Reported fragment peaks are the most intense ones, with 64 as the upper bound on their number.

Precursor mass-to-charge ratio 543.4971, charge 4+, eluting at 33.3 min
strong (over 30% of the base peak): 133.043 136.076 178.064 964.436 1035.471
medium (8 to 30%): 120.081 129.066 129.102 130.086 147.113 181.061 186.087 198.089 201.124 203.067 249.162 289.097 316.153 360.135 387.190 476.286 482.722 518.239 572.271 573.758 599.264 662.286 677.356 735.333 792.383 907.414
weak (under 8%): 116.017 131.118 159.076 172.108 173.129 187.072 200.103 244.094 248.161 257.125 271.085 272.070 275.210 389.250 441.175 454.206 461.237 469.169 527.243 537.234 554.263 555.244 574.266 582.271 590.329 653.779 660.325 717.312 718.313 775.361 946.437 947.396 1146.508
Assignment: LSDAGQYLC[Carbamidomethyl]QAGDDSNSNKK (99%)
Modified residues: carbamidomethylation on C9 | Molecular formula: C87H139N27O36S | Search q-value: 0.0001 | Protein: Polymeric immunoglobulin receptor (PIGR, P01833) | Protein positions: 212-231 | Organism: Homo sapiens | Neutral mass: 2169.959 Da
Assigned peaks:
147.113,y1
275.210,y2
389.250,y3
476.286,y4
590.329,y5
677.356,y6
792.383,y7
907.414,y8
454.206,y8²⁺
964.436,y9
482.722,y9²⁺
1035.471,y10
518.239,y10²⁺
582.271,y11²⁺
662.286,y12²⁺
201.124,b2
316.153,b3
387.190,b4
572.271,b6
735.333,b7
129.102,y1-H2O
130.086,y1-NH3
660.325,y6-NH3
775.361,y7-NH3
946.437,y9-H2O
947.396,y9-NH3
1146.508,y11-NH3
573.758,y11-NH3²⁺
653.779,y12-NH3²⁺
554.263,b6-H2O
555.244,b6-NH3
717.312,b7-H2O
718.313,b7-NH3
173.129,a2
129.066,internal-AG
159.076,internal-DA-CO
172.108,internal-QA-CO
186.087,internal-GQ
187.072,internal-DA
200.103,internal-QA
203.067,internal-SD
244.094,internal-DAG
257.125,internal-AGQ
289.097,internal-C[Carbamidomethyl]Q
360.135,internal-C[Carbamidomethyl]QA
133.043,C(cam) immonium
136.076,Y immonium

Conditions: Source species: Homo sapiens. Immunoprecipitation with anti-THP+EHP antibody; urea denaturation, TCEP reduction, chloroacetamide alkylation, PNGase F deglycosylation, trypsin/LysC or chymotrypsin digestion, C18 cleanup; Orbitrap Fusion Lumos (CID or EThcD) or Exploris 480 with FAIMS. Recorded for this sample: material: urine; method: Orbitrap Exploris 480, FAIMS 3 compensation voltages, 180 min gradient. Protease for the digest: trypsin. Tandem mass spectra were obtained by HCD.